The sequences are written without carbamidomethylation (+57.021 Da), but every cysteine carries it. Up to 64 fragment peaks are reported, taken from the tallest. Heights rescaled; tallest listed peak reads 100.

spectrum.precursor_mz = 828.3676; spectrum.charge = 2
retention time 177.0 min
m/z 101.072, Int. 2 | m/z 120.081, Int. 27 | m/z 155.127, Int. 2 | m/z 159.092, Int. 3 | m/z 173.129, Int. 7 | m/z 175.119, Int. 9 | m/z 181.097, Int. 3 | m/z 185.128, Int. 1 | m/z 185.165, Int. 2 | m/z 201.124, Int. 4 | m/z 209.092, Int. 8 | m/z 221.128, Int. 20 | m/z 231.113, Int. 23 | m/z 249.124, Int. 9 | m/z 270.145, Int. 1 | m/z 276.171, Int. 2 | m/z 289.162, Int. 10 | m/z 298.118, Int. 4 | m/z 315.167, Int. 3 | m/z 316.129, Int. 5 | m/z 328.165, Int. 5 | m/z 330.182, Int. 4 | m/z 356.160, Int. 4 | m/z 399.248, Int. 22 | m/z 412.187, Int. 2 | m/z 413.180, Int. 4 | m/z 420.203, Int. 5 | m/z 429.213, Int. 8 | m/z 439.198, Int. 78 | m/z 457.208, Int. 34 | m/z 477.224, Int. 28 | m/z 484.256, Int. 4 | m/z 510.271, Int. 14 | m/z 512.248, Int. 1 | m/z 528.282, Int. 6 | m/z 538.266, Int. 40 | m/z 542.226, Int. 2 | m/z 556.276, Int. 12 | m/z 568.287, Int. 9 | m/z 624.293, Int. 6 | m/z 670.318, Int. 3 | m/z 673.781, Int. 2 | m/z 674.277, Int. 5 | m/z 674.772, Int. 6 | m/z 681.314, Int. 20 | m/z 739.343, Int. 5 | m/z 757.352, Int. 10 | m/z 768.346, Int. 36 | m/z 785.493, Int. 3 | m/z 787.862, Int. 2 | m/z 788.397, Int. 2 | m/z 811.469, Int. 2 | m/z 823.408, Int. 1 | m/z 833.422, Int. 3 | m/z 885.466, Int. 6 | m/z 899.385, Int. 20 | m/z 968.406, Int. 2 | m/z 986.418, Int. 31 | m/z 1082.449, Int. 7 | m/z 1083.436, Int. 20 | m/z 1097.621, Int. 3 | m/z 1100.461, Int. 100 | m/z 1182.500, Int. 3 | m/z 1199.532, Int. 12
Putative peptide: (pyro)-QPFTVNSMSGFGMNR [0.99]
Calculated monoisotopic mass: 1654.7232 Da
Precursor error: -1.5 ppm
Intensity explained: 84%
Protein: CCR4-NOT transcription complex subunit 2 (CNOT2, Q9NZN8)
Protein's organism: Homo sapiens
Matched peaks: immonium Q (101.072); immonium F (120.081); internal TV-CO (173.129); y1 (175.119); a2 (181.097); internal TV (201.124); b2 (209.092); internal FT-CO (221.128); internal FT-H2O (231.113); internal FT (249.124); y2 (289.162); internal TVN (315.167); a3 (328.165); b3 (356.160); y3 (420.203); a4 (429.213); b4-H2O (439.198); b4 (457.208); y4 (477.224); a5 (528.282); b5-H2O (538.266); y10-NH3 2+ (542.226); b5 (556.276); y5 (624.293); b6 (670.318); y6 (681.314); b7-H2O (739.343); b7 (757.352); y7 (768.346); y8 (899.385); y9-H2O (968.406); y9 (986.418); y10-H2O (1082.449); y10-NH3 (1083.436); y10 (1100.461); y11-NH3 (1182.500); y11 (1199.532)

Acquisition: Derived from Homo sapiens. Proteins were cut into peptides with trypsin. Fragmentation mode: HCD.